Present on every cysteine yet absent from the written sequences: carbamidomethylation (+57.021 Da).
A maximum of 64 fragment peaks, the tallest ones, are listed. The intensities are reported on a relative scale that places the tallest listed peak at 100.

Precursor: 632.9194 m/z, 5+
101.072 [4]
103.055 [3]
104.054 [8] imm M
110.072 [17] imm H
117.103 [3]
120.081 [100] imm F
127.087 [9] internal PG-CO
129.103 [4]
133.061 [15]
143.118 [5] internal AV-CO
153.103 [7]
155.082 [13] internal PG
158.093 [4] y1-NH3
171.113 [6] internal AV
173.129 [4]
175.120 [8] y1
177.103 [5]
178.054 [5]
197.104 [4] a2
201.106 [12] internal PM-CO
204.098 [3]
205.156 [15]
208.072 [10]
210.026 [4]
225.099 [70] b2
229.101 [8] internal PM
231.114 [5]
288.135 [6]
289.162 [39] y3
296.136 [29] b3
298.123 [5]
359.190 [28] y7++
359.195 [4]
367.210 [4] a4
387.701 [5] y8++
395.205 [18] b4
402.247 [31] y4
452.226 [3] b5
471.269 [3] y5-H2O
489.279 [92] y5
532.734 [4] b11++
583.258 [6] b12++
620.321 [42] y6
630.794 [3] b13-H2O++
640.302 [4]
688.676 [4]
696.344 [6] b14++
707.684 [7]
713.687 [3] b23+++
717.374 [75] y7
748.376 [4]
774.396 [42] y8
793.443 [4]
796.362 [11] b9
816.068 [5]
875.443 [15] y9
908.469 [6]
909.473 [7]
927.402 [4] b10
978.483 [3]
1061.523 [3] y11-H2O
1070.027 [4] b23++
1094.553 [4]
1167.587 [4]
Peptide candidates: {"SHAVGTAGDMHTLLPGHGALASGFTGPMSLGGR": "99%"}
Modifications: none | Protein match: Transcription factor E2-alpha (TCF3, P15923) | Position in protein: 406-438 | Organism: Homo sapiens

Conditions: In terms of species, the sample is from Homo sapiens. Sample details: strain: U2OS; material: cells; method: Q Exactive HF; fraction: F3. The protease used was trypsin. Peptide fragmentation: HCD.